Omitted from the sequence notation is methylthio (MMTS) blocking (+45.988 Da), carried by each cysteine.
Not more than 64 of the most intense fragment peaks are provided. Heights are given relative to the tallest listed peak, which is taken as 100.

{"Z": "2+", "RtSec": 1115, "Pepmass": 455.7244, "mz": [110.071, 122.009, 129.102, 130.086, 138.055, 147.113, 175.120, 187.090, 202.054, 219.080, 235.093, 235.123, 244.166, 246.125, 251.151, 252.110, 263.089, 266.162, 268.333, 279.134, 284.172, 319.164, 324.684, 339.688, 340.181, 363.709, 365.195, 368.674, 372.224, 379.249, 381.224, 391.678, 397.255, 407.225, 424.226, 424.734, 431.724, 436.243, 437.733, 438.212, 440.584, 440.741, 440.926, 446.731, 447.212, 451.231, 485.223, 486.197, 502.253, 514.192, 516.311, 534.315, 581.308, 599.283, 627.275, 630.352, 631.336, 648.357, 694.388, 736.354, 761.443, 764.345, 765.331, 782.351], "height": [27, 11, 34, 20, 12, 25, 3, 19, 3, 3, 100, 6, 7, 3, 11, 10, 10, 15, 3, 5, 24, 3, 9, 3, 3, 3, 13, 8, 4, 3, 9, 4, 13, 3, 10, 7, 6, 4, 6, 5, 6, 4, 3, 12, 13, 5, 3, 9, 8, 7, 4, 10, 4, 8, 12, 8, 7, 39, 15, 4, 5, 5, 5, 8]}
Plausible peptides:
#1 CINHLHK (prob. 0.99)
Calculated mass: 909.4313 Da
Neutral mass: 909.434 Da
Assigned peaks: 235.093 (a2), 648.357 (y5), 129.102 (y1-H2O), 110.071 (immonium H), 147.113 (y1), 284.172 (y2), 130.086 (y1-NH3), 266.162 (y2-H2O), 397.255 (y3), 365.195 (internal INH), 447.212 (precursor-NH3 2+), 627.275 (b5), 251.151 (internal HL), 122.009 (a1), 534.315 (y4), 252.110 (internal NH), 263.089 (b2), 324.684 (y5 2+), 486.197 (a4), 381.224 (y6 2+), 502.253 (internal NHLH), 599.283 (a5), 631.336 (y5-NH3), 514.192 (b4), 761.443 (y6), 379.249 (y3-H2O)

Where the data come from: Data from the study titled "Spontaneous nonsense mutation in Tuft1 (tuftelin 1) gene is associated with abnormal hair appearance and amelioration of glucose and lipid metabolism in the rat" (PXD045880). The sample was sourced from Rattus norvegicus. Experimental condition: strain: BXH6 recombinant inbred; material: liver; genotype: wild type. Proteins were digested with trypsin. Instrument: Orbitrap Exploris 480, HCD.